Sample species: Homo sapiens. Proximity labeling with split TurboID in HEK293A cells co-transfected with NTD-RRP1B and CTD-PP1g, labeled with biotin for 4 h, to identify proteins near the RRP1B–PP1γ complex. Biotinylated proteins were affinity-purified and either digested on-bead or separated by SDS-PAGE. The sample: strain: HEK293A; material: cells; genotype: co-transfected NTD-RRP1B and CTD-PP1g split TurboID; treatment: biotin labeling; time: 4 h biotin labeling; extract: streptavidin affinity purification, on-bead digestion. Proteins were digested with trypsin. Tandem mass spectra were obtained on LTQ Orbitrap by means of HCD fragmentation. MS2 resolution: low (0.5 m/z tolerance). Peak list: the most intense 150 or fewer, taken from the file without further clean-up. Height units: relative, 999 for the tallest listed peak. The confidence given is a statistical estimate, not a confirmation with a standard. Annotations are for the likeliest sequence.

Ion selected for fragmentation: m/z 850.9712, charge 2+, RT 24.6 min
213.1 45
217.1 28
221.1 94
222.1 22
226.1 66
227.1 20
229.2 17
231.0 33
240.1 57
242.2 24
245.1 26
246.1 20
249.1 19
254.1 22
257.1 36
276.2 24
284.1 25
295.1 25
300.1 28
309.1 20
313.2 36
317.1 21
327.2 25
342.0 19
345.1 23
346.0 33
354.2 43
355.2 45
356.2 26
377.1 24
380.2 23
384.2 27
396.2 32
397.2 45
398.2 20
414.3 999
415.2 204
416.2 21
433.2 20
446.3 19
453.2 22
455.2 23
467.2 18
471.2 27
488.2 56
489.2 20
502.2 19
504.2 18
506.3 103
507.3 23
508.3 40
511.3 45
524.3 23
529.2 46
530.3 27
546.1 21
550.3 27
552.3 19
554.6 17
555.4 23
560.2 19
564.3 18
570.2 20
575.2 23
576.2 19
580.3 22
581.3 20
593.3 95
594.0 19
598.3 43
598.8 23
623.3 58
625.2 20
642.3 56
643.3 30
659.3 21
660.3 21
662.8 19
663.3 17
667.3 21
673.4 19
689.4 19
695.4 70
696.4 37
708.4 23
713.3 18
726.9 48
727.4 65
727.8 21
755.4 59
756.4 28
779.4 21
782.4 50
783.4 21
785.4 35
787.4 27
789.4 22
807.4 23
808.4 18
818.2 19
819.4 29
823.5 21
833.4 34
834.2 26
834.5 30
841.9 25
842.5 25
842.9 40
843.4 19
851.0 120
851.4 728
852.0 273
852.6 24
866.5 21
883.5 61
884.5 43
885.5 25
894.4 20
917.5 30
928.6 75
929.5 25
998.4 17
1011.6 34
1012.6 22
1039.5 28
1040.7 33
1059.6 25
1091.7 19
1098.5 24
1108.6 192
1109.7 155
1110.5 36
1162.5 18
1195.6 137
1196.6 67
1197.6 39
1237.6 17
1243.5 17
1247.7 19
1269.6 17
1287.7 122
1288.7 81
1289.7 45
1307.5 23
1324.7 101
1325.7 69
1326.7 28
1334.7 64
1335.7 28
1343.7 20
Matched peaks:
317.1 y3 +AAR
414.3 y4 +P
529.2 y5 +D
642.3 y6 +L
755.4 y7 +I
883.5 y8 +Q
1011.6 y9 +K
1108.6 y10 +P
1195.6 y11 +S
1324.7 y12 +E
506.3 b4
593.3 b5 +S
1059.6 b9
1287.7 b11 +LD
300.1 y3-NH3
396.2 y4-H2O
397.2 y4-NH3
511.3 y5-H2O
866.5 y8-NH3
231.0 b2-H2O
488.2 b4-H2O
575.2 b5-H2O
928.6 b8-H2O
221.1 a2
415.2 y4+i
507.3 b4+i
643.3 y6+i
756.4 y7+i
884.5 y8+i
1012.6 y9+i
1109.7 y10+i
1196.6 y11+i
1288.7 b11+i
1325.7 y12+i
Top candidate: TFKESPKQILDPAAR
Certainty: 0.99
Runners-up: none
Matched intensity: 44%
Backbone bonds with an ion: 10 of 14
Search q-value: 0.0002
Protein match: Proliferation marker protein Ki-67 (MKI67, P46013)
Protein positions: 1067-1081
Neutral mass: 1699.928 Da